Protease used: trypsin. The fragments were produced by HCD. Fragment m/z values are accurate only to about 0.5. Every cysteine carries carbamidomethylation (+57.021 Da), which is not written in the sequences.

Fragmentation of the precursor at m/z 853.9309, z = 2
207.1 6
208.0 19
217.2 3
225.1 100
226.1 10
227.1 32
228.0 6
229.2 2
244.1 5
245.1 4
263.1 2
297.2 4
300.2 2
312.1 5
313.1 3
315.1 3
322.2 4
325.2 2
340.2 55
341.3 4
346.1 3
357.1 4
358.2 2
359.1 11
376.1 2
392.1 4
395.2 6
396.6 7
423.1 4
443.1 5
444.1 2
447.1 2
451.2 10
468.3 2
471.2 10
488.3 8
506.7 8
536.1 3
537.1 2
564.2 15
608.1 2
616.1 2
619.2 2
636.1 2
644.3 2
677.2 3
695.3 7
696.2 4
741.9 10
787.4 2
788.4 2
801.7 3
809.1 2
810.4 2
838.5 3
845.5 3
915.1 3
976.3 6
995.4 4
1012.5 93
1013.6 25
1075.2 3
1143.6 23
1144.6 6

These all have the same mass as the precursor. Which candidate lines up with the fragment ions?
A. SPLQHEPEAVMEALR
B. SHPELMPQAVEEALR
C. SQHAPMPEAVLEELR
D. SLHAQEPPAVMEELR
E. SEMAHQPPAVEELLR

B = SHPELMPQAVEEALR. Totals of matched b and y ions: 6 for A, 15 for B, 1 for C, 3 for D and 2 for E.

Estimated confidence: confident
Interpreted peaks: 207.1 (b2-H2O) | 208.0 (b2-NH3) | 225.1 (b2) | 322.2 (b3) | 359.1 (y3) | 423.1 (a4) | 451.2 (b4) | 471.2 (y4-NH3) | 488.3 (y4) | 506.7 (y9²⁺) | 564.2 (b5) | 677.2 (b6-H2O) | 695.3 (b6) | 696.2 (b6 isotope) | 741.9 (y13²⁺) | 787.4 (y7) | 810.4 (y14²⁺) | 995.4 (y9-NH3) | 1012.5 (y9) | 1013.6 (y9 isotope) | 1143.6 (y10) | 1144.6 (y10 isotope)